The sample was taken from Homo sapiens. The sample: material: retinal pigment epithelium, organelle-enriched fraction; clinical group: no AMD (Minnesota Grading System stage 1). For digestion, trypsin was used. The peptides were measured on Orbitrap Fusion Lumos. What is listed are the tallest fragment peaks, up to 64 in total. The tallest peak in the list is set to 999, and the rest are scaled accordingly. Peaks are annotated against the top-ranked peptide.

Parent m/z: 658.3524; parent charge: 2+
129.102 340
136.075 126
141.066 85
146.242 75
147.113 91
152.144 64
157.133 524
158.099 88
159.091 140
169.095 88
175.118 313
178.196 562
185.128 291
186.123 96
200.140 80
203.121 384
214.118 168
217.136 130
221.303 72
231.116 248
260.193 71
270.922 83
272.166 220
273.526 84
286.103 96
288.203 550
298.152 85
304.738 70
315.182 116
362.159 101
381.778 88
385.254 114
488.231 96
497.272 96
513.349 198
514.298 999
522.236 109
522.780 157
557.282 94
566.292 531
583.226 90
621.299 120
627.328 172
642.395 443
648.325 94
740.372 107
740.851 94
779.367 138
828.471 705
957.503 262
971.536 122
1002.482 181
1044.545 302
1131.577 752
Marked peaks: y1 +R at 175.118, y2 +I at 288.203, y4 +PE at 514.298, y5 +K at 642.395, y6 +W at 828.471, y8 +SE at 1044.545, y8 2+ at 522.780, y9 +S at 1131.577, y9 2+ at 566.292, b2 +AL at 185.128, b5 +SSE at 488.231, y4-NH3 at 497.272, y9-H2O 2+ at 557.282, a2 at 157.133, internal WK at 315.182, imm W at 159.091
Call: ALSSEWKPEIR
Match confidence: almost certain
Other possibilities: -
Modifications: none
Formula: C59H94N16O18
Calculated monoisotopic mass: 1314.6932 Da
Precursor mass error: -2.2 ppm
Matched intensity: 53%
Source protein: Neural cell adhesion molecule 1 (NCAM1, P13591)
Order taken from the database: A1-L2, S4-E5, P8-E9